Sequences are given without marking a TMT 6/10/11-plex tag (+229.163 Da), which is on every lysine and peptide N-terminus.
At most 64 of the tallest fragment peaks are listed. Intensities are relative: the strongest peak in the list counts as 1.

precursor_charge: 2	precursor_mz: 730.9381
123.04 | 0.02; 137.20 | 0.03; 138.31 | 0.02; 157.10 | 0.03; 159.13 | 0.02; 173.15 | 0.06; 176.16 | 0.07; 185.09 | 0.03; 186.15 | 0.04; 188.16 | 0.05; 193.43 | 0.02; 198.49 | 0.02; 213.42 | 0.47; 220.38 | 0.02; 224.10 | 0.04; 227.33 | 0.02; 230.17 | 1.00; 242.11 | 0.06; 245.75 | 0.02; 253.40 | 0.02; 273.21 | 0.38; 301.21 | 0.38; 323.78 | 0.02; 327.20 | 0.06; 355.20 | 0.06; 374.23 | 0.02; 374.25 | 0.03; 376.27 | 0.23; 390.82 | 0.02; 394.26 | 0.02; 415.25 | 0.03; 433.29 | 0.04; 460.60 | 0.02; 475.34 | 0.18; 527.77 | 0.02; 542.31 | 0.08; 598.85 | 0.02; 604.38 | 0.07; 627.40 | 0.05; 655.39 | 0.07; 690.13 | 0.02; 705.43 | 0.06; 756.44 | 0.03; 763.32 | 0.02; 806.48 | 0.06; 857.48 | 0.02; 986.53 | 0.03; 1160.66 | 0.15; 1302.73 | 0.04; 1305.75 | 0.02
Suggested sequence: APSGLTTEVK [99%]
PTMs: only the fixed ones
Monoisotopic mass: 1459.8652 Da
Intensity explained: 70%
Measured neutral mass: 1459.862 Da
Termini: one end was not made by the enzyme
Residues the ladder does not order: P2-G4
Assignments:
230.17,cleaved tag
301.21,b1
273.21,a1
376.27,y1
475.34,y2
1160.66,y9
542.31,b4
604.38,y3
655.39,b5
705.43,y4
242.11,internal-PSG
355.20,internal-PSGL
806.48,y5
627.40,a5
224.10,internal-PSG-H2O
157.10,internal-PS-CO
986.53,b8
756.44,b6
185.09,internal-PS
857.48,b7

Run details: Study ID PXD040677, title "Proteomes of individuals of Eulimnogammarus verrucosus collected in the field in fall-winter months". The sample originates from Eulimnogammarus verrucosus. Conditions of this sample: material: whole body; setting: lake littoral, field collected. The sample was digested using trypsin. Instrument | Q Exactive HF. Note that fragments of known charge are reported as if singly charged.